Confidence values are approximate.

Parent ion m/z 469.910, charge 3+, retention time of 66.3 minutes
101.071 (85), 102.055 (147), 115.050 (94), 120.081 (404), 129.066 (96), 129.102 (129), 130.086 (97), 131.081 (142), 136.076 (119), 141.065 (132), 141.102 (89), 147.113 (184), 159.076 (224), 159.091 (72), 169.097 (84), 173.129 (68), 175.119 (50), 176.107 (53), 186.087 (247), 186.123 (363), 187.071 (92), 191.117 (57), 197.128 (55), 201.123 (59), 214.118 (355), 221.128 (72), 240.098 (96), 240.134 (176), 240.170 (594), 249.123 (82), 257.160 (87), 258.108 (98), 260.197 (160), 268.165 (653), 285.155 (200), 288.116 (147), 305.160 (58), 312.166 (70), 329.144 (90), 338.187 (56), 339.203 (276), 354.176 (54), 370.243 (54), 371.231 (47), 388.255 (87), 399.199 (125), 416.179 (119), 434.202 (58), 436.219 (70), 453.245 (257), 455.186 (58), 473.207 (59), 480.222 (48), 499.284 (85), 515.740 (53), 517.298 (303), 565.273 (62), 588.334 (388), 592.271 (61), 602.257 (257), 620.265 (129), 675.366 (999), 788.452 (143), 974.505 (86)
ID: GGAFTGEISAEQLK
Match confidence: confident, 99%
Modifications: none
Bond coverage: 10 of 13
Observed mass: 1406.708 Da
Order not fixed by the main ion series: F4-T5, G6-E7
Interpreted peaks:
* 675.37 = y6
* 120.08 = Imm-F
* 588.33 = y5
* 517.30 = y4
* 602.26 = b7-H2O
* 186.09 = b3
* 147.11 = y1
* 260.20 = y2
* 102.06 = Imm-E
* 288.12 = internal TGE
* 788.45 = y7
* 129.10 = y1-H2O
* 620.27 = b7
* 416.18 = internal SAEQ
* 130.09 = y1-NH3
* 115.05 = b2
* 329.14 = internal AEQ
* 388.26 = y3
* 974.51 = y9
* 101.07 = Imm-Q
* 499.28 = y4-H2O
* 592.27 = a7
* 434.20 = b5
* 338.19 = y6 2+
* 370.24 = y3-H2O
* 371.23 = y3-NH3

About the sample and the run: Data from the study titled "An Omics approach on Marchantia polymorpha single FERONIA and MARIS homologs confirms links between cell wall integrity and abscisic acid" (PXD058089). Organism of origin: Marchantia polymorpha. The peptides result from digestion with trypsin. MS/MS on Q Exactive Plus, fragmentation by HCD.